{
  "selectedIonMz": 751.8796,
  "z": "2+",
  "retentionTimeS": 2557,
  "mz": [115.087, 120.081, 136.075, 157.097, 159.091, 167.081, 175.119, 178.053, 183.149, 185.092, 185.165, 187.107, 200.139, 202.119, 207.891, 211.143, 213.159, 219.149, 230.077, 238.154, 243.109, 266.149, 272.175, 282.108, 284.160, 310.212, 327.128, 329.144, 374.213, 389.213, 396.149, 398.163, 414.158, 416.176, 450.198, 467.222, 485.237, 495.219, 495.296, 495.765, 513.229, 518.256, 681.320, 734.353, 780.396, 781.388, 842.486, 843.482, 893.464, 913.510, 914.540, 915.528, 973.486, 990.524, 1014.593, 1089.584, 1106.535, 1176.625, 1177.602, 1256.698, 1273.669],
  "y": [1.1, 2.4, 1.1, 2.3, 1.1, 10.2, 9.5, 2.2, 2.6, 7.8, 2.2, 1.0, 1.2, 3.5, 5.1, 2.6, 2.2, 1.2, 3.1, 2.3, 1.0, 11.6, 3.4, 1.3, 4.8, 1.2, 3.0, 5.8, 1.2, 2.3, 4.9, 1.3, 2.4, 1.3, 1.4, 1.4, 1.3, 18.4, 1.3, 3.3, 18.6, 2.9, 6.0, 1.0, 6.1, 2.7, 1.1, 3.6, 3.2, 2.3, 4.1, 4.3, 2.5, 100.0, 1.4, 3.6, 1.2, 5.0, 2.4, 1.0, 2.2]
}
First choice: GGDPSVPIVYEVDR - 99%
Modified residues: none | Formula: C66H103N17O23 | Monoisotopic mass: 1501.7413 Da | Precursor error: +2.2 ppm | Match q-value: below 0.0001 | Protein: Acyl-CoA thioesterase 2 (RAM_12560, A0A9R0NUU2) | Protein positions: 81-94 | Species: Amycolatopsis mediterranei
Ion assignments: {"175.12": "y_1", "389.21": "y_3", "518.26": "y_4", "681.32": "y_5", "780.40": "y_6", "893.46": "y_7", "990.52": "y_8", "495.77": "y_8++", "1089.58": "y_9", "1176.63": "y_10", "1273.67": "y_11", "230.08": "b_3", "327.13": "b_4", "414.16": "b_5", "513.23": "b_6", "973.49": "y_8-NH3", "396.15": "b_5-H2O", "495.22": "b_6-H2O", "485.24": "a_6", "157.10": "internal PS-CO", "167.08": "internal PS-H2O", "183.15": "internal PI-CO", "185.09": "internal PS", "185.17": "internal IV-CO", "187.11": "internal SV", "211.14": "internal PI", "213.16": "internal IV", "266.15": "internal PSV-H2O", "284.16": "internal PSV", "310.21": "internal VPI", "136.08": "immonium Y"}

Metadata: The sample was sourced from Amycolatopsis mediterranei S699. Sample details: material: cells. Enzyme: trypsin. Spectra were acquired on Q Exactive.